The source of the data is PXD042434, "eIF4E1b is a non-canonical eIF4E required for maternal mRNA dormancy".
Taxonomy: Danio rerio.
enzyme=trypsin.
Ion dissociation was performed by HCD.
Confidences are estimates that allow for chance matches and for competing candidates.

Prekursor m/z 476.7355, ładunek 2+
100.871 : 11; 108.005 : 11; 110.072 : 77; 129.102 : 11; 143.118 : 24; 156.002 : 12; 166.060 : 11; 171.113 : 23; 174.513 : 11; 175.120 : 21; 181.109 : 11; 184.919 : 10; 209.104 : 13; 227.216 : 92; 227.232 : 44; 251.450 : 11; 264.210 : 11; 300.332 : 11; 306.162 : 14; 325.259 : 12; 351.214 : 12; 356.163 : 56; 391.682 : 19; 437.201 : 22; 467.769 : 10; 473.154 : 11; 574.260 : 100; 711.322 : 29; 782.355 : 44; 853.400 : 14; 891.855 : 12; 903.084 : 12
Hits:
- VAAHHMMR, probability 0.99
PTMs: none; Monoisotopic mass: 951.4531 Da; Backbone bonds with an ion: 7 of 7; Protein match: CCR4-NOT transcription complex subunit 1 (cnot1, A1A5H6); Organism: Danio rerio; Measured neutral mass: 951.456 Da; Residues whose order the peaks leave open: none
Interpreted peaks: 175.120 [y(1)], 306.162 [y(2)], 437.201 [y(3)], 574.260 [y(4)], 711.322 [y(5)], 356.163 [y(5)++], 782.355 [y(6)], 391.682 [y(6)++], 853.400 [y(7)], 171.113 [b(2)], 143.118 [a(2)], 181.109 [int(AH-CO)], 209.104 [int(AH)], 110.072 [imm(H)]